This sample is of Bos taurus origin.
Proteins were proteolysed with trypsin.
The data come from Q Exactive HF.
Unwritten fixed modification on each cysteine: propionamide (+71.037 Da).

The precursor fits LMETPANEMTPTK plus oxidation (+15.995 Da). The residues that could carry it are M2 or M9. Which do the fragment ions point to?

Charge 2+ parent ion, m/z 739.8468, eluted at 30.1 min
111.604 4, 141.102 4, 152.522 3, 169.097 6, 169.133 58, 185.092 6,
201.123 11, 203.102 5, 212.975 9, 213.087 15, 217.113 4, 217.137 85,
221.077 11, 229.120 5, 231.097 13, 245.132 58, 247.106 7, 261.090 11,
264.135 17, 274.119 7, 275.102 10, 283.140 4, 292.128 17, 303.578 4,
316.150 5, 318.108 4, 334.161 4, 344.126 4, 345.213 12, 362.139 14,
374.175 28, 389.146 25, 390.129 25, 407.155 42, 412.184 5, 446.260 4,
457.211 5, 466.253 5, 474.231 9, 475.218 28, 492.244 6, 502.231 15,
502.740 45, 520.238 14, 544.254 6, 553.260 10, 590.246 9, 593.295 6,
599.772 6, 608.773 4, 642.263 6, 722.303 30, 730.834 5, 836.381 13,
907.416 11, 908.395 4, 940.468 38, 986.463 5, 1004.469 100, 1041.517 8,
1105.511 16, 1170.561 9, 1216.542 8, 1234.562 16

Putting the modification on M9 matches b2 at 245.132, y9^2+ at 502.740 and y9 at 1004.469; putting it on M2 does not. The modification is assigned to M9: LMETPANEM[Oxidation]TPTK.

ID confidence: firm, 99%
Fragment ions: y3 +PTK 345.213 | y4 +T 446.260 | y5 +M[Oxidation] 593.295 | y7 +NE 836.381 | y8 +A 907.416 | y9 +P 1004.469 | y9^2+ 502.740 | y10 +T 1105.511 | y10^2+ 553.260 | y11 +E 1234.562 | b2 +LM 245.132 | b3 +E 374.175 | b4 +T 475.218 | y9-CH4SO 940.468 | y9-H2O 986.463 | y10-CH4SO 1041.517 | y10-H2O^2+ 544.254 | y11-CH4SO 1170.561 | y11-H2O 1216.542 | y11-H2O^2+ 608.773 | b4-H2O 457.211 | a2 217.137 | p-H2O^2+ 730.834 | internal PA-CO 141.102 | internal PA 169.097 | internal ET-CO 203.102 | internal ET-H2O 213.087 | internal ET 231.097 | internal ME 261.090 | internal PAN 283.140 | internal MET-H2O 344.126 | internal MET 362.139 | internal PANE 412.184